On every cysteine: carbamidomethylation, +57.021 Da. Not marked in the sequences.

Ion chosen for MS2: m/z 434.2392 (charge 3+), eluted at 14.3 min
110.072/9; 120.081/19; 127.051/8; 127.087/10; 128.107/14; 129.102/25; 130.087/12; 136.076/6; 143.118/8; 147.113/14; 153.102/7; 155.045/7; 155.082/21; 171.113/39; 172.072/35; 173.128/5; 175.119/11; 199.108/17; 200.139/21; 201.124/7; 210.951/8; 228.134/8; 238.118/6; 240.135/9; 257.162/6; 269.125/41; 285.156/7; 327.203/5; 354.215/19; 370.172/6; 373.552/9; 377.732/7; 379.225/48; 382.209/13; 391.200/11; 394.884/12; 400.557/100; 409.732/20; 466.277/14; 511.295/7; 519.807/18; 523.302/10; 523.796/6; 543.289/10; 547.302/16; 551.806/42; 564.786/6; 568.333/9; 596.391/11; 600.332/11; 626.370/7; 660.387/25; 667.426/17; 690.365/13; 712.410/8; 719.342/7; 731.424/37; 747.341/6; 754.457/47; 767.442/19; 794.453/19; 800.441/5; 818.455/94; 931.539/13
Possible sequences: {"TPGNISAIRPM[Oxidation]K": "99%"}
Theoretical neutral mass: 1299.6969 Da | Backbone bonds with an ion: 9 of 11 | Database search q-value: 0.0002
Ion assignments:
129.102	y1-H2O
130.087	y1-NH3
147.113	y1
171.113	a2
199.108	b2
228.134	a3
238.118	b3-H2O
269.125	int. PGN
285.156	int. GNI
327.203	y3-CH4SO
370.172	b4
377.732	y7-CH4SO++
382.209	int. PGNI
391.200	y3
400.557	y11+++
409.732	y7++
466.277	y8++
519.807	y10-CH4SO++
543.289	y10-NH3++
547.302	y4
551.806	y10++
568.333	y11-CH4SO++
596.391	y5-CH4SO
600.332	y11++
660.387	y5
667.426	y6-CH4SO
731.424	y6
754.457	y7-CH4SO
800.441	y7-H2O
818.455	y7
931.539	y8

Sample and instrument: This one is from Vibrio cholerae O1 biovar El Tor str. N16961. Membrane fractions of Vibrio cholerae wild type, a glpG deletion mutant and an rssP insertion mutant were compared by label-free proteomics. The aim was to find proteins that need the rhomboid proteases GlpG or RssP for membrane localization. Conditions of this sample: strain: N16961; material: membrane fraction; fraction: gel band 10. Cleavage enzyme: trypsin. Data were collected on Orbitrap Fusion Lumos.